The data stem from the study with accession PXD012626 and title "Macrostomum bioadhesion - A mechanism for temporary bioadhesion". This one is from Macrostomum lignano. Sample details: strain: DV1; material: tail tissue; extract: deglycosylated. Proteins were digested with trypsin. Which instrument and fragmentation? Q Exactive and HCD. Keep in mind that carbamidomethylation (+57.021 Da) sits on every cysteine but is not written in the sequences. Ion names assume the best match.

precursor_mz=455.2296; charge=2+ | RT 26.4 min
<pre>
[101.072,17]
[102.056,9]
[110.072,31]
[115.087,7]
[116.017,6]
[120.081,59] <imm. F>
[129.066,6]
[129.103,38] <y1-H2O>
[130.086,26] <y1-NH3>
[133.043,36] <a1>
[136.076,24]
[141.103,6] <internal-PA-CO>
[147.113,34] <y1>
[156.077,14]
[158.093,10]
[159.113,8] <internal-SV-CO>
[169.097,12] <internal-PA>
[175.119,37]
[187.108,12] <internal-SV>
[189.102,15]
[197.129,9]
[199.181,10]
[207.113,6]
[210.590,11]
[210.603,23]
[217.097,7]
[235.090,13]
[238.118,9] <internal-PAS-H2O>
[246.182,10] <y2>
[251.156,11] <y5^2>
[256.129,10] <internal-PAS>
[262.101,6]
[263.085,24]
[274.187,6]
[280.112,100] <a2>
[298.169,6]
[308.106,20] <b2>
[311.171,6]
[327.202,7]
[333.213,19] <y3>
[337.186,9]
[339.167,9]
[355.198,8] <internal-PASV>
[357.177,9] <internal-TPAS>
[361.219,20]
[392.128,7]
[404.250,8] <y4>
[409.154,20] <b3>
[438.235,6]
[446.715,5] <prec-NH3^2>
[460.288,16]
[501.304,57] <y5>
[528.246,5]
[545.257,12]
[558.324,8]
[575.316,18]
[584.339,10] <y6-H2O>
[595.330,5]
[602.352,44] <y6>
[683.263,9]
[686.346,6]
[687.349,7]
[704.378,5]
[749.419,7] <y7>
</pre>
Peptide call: CFTPASVK - 99%
Modified residues: only the fixed ones
Molecular formula: C40H64N10O12S
Error: +2.3 ppm
Share of listed intensity explained: 56%
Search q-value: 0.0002
Measured neutral mass: 908.445 Da
Residues the ladder does not order: none